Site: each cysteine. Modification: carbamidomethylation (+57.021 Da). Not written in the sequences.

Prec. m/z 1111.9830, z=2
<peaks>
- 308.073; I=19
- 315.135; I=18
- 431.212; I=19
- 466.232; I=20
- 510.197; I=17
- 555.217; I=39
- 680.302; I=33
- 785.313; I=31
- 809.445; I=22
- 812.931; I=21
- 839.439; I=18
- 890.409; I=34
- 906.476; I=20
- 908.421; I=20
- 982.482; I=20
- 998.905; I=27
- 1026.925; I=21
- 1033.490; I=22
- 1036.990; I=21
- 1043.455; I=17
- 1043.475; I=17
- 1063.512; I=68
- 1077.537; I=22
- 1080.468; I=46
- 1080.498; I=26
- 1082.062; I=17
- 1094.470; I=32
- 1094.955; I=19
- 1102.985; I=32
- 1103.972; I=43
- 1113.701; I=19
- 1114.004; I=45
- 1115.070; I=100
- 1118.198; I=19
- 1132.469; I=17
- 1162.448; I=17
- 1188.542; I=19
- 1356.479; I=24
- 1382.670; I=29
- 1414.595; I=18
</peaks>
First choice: GLGHEADESADVGTVETTM[Oxidation]CK 0.90
Modified residues: oxidation on M19
Calculated mass: 2221.9467 Da
Precursor error: +2.1 ppm
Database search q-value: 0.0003
Protein: Interferon gamma inducible protein 47 (Ifi47, Q99M59)
Peak assignments:
<peaks>
- 308.073; I=19 = unknown
- 315.135; I=18 = unknown
- 431.212; I=19 = unknown
- 466.232; I=20 = unknown
- 510.197; I=17 = unknown
- 555.217; I=39 = y4
- 680.302; I=33 = b7
- 785.313; I=31 = y6
- 809.445; I=22 = unknown
- 812.931; I=21 = unknown
- 839.439; I=18 = unknown
- 890.409; I=34 = unknown
- 906.476; I=20 = unknown
- 908.421; I=20 = unknown
- 982.482; I=20 = unknown
- 998.905; I=27 = unknown
- 1026.925; I=21 = y19++
- 1033.490; I=22 = unknown
- 1036.990; I=21 = unknown
- 1043.455; I=17 = unknown
- 1043.475; I=17 = unknown
- 1063.512; I=68 = unknown
- 1077.537; I=22 = unknown
- 1080.468; I=46 = unknown
- 1080.498; I=26 = unknown
- 1082.062; I=17 = unknown
- 1094.470; I=32 = unknown
- 1094.955; I=19 = unknown
- 1102.985; I=32 = precursor-H2O++
- 1103.972; I=43 = unknown
- 1113.701; I=19 = unknown
- 1114.004; I=45 = unknown
- 1115.070; I=100 = unknown
- 1118.198; I=19 = unknown
- 1132.469; I=17 = unknown
- 1162.448; I=17 = unknown
- 1188.542; I=19 = unknown
- 1356.479; I=24 = unknown
- 1382.670; I=29 = unknown
- 1414.595; I=18 = y13
</peaks>

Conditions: Source organism: Mus musculus. The proteins were cleaved with trypsin. Measured on timsTOF Pro 2.